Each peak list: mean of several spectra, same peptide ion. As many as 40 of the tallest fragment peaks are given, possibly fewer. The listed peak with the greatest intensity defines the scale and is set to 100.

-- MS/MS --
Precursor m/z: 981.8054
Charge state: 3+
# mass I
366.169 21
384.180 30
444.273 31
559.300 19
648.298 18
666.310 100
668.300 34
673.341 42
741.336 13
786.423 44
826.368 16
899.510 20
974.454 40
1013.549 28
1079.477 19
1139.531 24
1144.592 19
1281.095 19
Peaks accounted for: 366.169 (b5-H2O); 384.180 (b5); 444.273 (y4); 559.300 (y5); 648.298 (b9-H2O); 666.310 (b9); 668.300 (PPNPFD internal); 673.341 (y6); 786.423 (y7); 899.510 (y8); 974.454 (b12); 1013.549 (y9); 1139.531 (y20++); 1144.592 (y10)
Peptide matches:
#1 AGPSAPGGAPPNPFDFSTMMNLLNDPSIK	strong, 90%
Mods: none
Calculated monoisotopic mass: 2942.3943 Da
Cleavages seen: 10 of 28

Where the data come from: The material is from Zea mays. The technique used to fragment the peptides was CID.